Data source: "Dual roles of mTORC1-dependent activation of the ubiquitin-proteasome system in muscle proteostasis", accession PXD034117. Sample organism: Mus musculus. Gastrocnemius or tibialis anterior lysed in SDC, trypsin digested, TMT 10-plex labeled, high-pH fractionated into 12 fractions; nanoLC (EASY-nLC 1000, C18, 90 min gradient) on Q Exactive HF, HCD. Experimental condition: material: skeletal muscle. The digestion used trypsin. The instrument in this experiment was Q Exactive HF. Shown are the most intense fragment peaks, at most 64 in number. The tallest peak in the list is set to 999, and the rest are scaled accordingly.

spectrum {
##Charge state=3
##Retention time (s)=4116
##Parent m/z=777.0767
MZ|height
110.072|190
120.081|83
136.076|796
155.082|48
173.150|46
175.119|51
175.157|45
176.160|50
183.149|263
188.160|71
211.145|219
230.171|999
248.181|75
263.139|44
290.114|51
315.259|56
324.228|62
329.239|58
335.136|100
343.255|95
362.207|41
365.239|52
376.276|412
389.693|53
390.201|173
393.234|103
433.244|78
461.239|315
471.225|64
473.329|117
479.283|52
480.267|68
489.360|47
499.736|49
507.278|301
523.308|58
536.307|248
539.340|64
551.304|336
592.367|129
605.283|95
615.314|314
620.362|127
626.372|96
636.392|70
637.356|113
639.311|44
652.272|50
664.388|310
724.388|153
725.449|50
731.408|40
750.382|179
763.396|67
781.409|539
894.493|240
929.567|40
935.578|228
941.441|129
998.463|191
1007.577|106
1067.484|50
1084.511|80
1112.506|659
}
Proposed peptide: (+229.16)-C(+57.02)APGYYGNPLLIGSTC(+57.02)K(+229.16)
Probability correct: 99%
Molecular formula: C98[13C]8H167N23[15N]2O29S2
Monoisotopic mass: 2328.2012 Da
Precursor error: +3.0 ppm
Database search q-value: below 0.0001
Observed mass: 2328.208 Da
Residues whose order the peaks leave open: P3-G4, P9-L10
Peak annotations:
cleaved tag	230.171
immonium Y	136.076
b8	1112.506
y5	781.409
y1	376.276
b2	461.239
b4	615.314
internal PL-CO	183.149
y2	536.307
y6	894.493
internal PL	211.145
b7	998.463
b1	390.201
y4	724.388
b6	941.441
y3	637.356
y7	1007.577
internal YGN	335.136
a8	1084.511
a2	433.244
y5-H2O	763.396
internal PLL	324.228
internal PGYYGN	652.272
internal PG	155.082
a1	362.207